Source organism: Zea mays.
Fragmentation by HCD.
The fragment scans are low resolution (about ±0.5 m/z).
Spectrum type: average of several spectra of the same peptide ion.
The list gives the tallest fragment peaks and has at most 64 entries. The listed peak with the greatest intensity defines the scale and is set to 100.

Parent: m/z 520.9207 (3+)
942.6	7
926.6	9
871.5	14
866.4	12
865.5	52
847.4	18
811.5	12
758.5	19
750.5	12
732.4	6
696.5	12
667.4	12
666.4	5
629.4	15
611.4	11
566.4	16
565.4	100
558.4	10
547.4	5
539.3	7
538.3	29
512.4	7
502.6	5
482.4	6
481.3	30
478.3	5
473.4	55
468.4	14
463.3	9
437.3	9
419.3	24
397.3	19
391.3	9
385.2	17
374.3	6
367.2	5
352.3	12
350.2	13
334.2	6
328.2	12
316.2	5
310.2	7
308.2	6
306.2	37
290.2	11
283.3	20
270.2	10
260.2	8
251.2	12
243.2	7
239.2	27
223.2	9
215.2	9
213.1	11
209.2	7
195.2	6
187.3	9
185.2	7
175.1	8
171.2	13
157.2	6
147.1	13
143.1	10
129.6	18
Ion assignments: 147.1 -> y1; 260.2 -> y2; 397.3 -> y3; 468.4 -> y4; 565.4 -> y5; 283.3 -> y5++; 696.5 -> y6; 811.5 -> y7; 926.6 -> y8; 512.4 -> y9++; 239.2 -> b2; 352.3 -> b3; 481.3 -> b4; 538.3 -> b5; 750.5 -> b7; 865.5 -> b8; 243.2 -> y2-NH3; 334.2 -> b3-H2O; 463.3 -> b4-H2O; 732.4 -> b7-H2O; 847.4 -> b8-H2O; 482.4 -> b4 M+1; 539.3 -> b5 M+1; 566.4 -> y5 M+1; 866.4 -> b8 M+1
Sequence: HTIEGPDDMPAHIK - 99%
Modifications: none
Theoretical neutral mass: 1559.7402 Da
Matched intensity: 50%
Backbone bonds with an ion: 12 of 13